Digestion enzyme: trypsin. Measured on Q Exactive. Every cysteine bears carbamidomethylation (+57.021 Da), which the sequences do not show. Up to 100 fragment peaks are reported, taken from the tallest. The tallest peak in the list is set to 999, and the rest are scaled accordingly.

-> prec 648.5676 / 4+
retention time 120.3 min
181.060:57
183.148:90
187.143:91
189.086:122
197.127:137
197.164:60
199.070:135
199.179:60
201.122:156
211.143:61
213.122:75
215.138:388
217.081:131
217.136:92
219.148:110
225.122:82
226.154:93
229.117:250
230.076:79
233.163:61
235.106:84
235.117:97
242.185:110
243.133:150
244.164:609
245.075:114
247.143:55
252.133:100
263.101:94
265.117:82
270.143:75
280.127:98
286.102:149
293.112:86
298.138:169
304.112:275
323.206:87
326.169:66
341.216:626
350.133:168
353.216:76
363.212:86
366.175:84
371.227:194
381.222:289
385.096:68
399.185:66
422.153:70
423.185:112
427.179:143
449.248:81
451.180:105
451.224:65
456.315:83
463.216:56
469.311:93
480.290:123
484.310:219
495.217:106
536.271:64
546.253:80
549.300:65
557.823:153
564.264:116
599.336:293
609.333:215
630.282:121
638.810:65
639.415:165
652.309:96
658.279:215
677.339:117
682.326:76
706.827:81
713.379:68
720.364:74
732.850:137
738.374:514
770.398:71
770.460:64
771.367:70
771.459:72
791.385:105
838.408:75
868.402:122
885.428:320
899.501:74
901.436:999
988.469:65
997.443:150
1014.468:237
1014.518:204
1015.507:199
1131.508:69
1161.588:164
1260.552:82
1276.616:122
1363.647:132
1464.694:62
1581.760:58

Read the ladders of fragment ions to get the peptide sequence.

The precursor at m/z 648.5676 with charge 4+ has a neutral mass of 2590.241 Da.

Series: y; read from: C-terminus; start: water plus a proton (19.018):
y2 244.164: +225.146 = a gap that may be K + P (this step gives no order)
y3 381.222: +137.058 = H
y4 480.290: +99.068 = V
y5 609.333: +129.043 = E
y6 738.374: +129.041 = E
y7 901.436: +163.062 = Y
y8 1014.518: +113.082 = L/I
y9 1161.588: +147.070 = F
y10 1276.616: +115.028 = D
y11 1363.647: +87.031 = S
y12 1464.694: +101.047 = T
Gap from the last y ion to MH+: 1126.55 = a gap, left open

b series (read from the N-terminus; start 1.007, a proton):
b2 242.185: +241.178 = a gap that may be K + L/I (this step gives no order)
b3 371.227: +129.042 = E
b4 484.310: +113.083 = L/I
b5 599.336: +115.026 = D
b6 713.379: +114.043 = N
b7 770.398: +57.019 = G
b8 885.428: +115.030 = D
b9 1014.468: +129.040 = E

Across the two ladders, b 1014.468 to the complement of y 1464.694: 113.09 = L/I

Result: <gap 241.178>ELDNGDELTSDFLYEEVH<gap 225.146>, incomplete where a mass is shown. Mass does not tell L from I, so L stands for either.

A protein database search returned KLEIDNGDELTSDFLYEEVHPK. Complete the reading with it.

Gap 241.178 -> KL (241.179)
Gap 225.146 -> PK (225.148)
Its calculated mass is 2590.244 Da, and the precursor gives 2590.241.

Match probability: 0.99
Fragment assignments:
y2: 244.16
y3: 381.22
y4: 480.29
y5: 609.33
y6: 738.37
y7: 901.44
y7++: 451.22
y8: 1014.52
y9: 1161.59
y10: 1276.62
y10++: 638.81
y11: 1363.65
y11++: 682.33
y12: 1464.69
y12++: 732.85
b2: 242.19
b3: 371.23
b4: 484.31
b5: 599.34
b6: 713.38
b7: 770.40
b8: 885.43
b9: 1014.47
y2-H2O: 226.15
y3-H2O: 363.21
y6-H2O: 720.36
b3-H2O: 353.22
b8-NH3: 868.40
b9-NH3: 997.44
b13-H2O++: 706.83
a4: 456.32
int(LT-CO): 187.14
int(TS): 189.09
int(LT-H2O): 197.13
int(ID-CO): 201.12
int(LT): 215.14
int(LE-H2O): 225.12
int(ID): 229.12
int(DN): 230.08
int(DF-CO): 235.11
int(HP): 235.12
int(LE): 243.13
int(DE): 245.08
int(DF): 263.10
int(YE-CO): 265.12
int(TSD-H2O): 286.10
int(YE): 293.11
int(TSD): 304.11
int(SDF): 350.13
int(EVH): 366.18
int(YEE): 422.15
int(TSDF): 451.18
int(SDFL): 463.22
int(EEVH): 495.22
Another precursor seems to contribute: ESVELPLTHPEYYEEMGIKPPK, 4+, precursor 647.32. Ions: b2 217.08, y3 341.22, y4 469.31, y6 639.42, y7 770.46, y8 899.50